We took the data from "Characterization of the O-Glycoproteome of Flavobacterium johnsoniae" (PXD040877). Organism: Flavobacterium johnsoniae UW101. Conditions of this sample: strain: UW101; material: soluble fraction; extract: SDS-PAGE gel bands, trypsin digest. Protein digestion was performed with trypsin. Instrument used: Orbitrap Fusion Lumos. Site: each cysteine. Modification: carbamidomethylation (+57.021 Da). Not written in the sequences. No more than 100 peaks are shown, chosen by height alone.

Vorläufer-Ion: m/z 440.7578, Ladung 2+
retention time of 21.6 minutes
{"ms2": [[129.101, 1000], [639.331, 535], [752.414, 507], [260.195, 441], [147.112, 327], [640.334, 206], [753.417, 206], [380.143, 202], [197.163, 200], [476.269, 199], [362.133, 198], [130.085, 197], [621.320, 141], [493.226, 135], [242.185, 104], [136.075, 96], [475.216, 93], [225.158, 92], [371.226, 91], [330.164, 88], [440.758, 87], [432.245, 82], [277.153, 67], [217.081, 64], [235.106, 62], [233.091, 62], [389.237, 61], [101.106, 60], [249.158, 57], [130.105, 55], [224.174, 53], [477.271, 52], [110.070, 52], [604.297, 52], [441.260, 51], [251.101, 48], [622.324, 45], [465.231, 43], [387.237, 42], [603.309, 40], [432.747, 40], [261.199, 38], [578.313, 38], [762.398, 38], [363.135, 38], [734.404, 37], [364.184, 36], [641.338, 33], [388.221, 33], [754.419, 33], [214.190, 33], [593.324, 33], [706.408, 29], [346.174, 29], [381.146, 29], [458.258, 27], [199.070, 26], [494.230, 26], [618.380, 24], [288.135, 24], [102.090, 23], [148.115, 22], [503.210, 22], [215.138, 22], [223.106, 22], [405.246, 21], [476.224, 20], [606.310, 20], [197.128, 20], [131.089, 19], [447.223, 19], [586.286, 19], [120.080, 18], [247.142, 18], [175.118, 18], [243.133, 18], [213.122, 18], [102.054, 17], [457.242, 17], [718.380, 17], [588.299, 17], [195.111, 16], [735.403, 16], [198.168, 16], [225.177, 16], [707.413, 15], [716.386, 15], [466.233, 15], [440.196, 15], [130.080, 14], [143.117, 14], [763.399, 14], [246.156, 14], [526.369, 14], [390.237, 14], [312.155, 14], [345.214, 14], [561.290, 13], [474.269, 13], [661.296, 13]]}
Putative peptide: KLYSELK (prob. 99%)
Precursor error: -6.3 ppm
Share of listed intensity explained: 86%
Protein match: Sialate O-acetylesterase domain-containing protein (Fjoh_0773, A5FLW6)
Location: 176-182
Species: Flavobacterium johnsoniae
Peak assignments: 101.106 = a1, 102.054 = imm E, 129.101 = y1-H2O, 130.085 = y1-NH3, 130.105 = y1-H2O 13C, 131.089 = y1-NH3 13C, 136.075 = imm Y, 147.112 = y1, 148.115 = y1 13C, 199.070 = int. SE-H2O, 214.190 = a2, 215.138 = int. EL-CO, 217.081 = int. SE, 223.106 = int. YS-CO, 224.174 = b2-H2O, 225.158 = b2-NH3, 225.177 = b2-H2O 13C, 233.091 = int. YS-H2O, 242.185 = b2, 243.133 = int. EL, 249.158 = int. LY-CO, 251.101 = int. YS, 260.195 = y2, 261.199 = y2 13C, 277.153 = int. LY, 312.155 = int. SEL-H2O, 330.164 = int. SEL, 346.174 = int. LYS-H2O, 362.133 = int. YSE-H2O, 363.135 = int. YSE-H2O 13C, 364.184 = int. LYS, 371.226 = y3-H2O, 380.143 = int. YSE, 381.146 = int. YSE 13C, 387.237 = b3-H2O, 388.221 = b3-NH3, 389.237 = y3, 390.237 = y3 13C, 405.246 = b3, 432.245 = precursor-NH3(2+), 432.747 = precursor-NH3(2+) 13C, 440.758 = precursor(2+), 441.260 = precursor(2+) 13C, 458.258 = y4-H2O, 474.269 = b4-H2O, 476.269 = y4, 477.271 = y4 13C, 493.226 = int. LYSE, 494.230 = int. LYSE 13C, 593.324 = a5, 603.309 = b5-H2O, 604.297 = b5-NH3, 621.320 = b5, 622.324 = b5 13C, 639.331 = y5, 640.334 = y5 13C, 641.338 = y5 13C2, 706.408 = a6, 707.413 = a6 13C, 734.404 = b6, 735.403 = b6 13C, 752.414 = y6, 753.417 = y6 13C, 754.419 = y6 13C2